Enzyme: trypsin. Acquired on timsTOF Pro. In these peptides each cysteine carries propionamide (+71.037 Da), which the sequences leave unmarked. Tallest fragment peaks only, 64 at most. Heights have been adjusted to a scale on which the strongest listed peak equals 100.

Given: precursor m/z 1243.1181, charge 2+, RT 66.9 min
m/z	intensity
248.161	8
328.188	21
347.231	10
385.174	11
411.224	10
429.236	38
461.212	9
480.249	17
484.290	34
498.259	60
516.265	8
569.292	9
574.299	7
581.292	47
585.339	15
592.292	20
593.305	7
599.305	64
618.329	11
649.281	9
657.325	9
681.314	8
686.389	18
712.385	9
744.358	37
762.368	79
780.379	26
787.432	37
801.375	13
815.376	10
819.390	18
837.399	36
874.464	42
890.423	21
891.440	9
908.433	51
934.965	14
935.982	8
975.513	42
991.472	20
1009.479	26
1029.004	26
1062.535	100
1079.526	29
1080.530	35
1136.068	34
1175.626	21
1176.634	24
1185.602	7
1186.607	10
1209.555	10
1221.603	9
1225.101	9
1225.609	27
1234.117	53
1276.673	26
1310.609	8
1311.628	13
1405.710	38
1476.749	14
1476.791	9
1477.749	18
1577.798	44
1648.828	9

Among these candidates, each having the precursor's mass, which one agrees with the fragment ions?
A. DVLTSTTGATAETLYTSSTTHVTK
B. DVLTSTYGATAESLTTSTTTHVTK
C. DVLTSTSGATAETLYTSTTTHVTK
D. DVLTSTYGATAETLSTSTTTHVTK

D.

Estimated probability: 0.99
Peak identities: 1062.54 y10, 762.37 b7-H2O, 599.31 b6-H2O, 498.26 b5-H2O, 1234.12 p-H2O^2, 908.43 b9, 1577.80 y15, 975.51 y9, 874.46 y8, 429.24 b4, 1405.71 y13, 787.43 y7, 837.40 b8, 1080.53 b11, 484.29 y4, 1136.07 y22^2, 1079.53 y21^2, 780.38 b7, 1029.00 y20^2, 1276.67 y12, 1009.48 b10, 1176.63 y11 13C, 328.19 b3, 1175.63 y11, 890.42 b9-H2O, 991.47 b10-H2O, 819.39 b8-H2O, 686.39 y6, 1477.75 y14 13C, 585.34 y5, 934.97 y18^2, 1476.75 y14, 411.22 b4-H2O, 347.23 y3, 1209.56 b12, 1648.83 y16, 1310.61 b13, 516.27 b5, 248.16 y2, 1185.60 y23^2